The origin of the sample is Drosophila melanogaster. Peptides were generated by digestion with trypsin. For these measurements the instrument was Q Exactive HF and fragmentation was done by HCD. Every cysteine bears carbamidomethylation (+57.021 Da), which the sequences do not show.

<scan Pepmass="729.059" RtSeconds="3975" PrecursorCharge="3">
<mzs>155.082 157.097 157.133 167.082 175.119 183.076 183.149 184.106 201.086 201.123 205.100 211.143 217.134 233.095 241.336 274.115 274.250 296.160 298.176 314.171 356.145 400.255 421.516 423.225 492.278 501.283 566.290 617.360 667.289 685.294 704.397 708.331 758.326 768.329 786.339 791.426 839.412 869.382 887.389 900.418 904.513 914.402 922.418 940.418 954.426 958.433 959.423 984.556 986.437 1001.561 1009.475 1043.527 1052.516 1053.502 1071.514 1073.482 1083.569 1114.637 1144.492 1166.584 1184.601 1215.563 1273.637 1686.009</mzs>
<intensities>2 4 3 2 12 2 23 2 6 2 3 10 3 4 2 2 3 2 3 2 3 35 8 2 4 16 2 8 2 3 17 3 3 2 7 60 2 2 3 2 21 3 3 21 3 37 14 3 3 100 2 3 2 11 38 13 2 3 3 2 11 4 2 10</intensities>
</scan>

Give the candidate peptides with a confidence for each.
TMLDSHTTAILPLSSSELIR
Estimated confidence: firm

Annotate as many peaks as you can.
175.119 = y1+, 183.149 = internal LP-CO, 201.123 = internal LS, 205.100 = a2+, 211.143 = internal LP, 233.095 = b2+, 298.176 = internal PLS, 492.278 = y9-H2O++, 501.283 = y9++, 617.360 = y5+, 667.289 = b6-H2O+, 685.294 = b6+, 704.397 = y6+, 768.329 = b7-H2O+, 786.339 = b7+, 791.426 = y7+, 869.382 = b8-H2O+, 887.389 = b8+, 904.513 = y8+, 940.418 = b9-H2O+, 958.433 = b9+, 1001.561 = y9+, 1053.502 = b10-H2O+, 1071.514 = b10+, 1114.637 = y10+, 1166.584 = b11-H2O+, 1184.601 = b11+
Further peaks fit a co-eluting peptide: EALASDLM(+15.99)GMFEK (2+), giving 201.086 = b2+, 314.171 = b3+, 423.225 = y3+, 986.437 = y8+, 1144.492 = y10+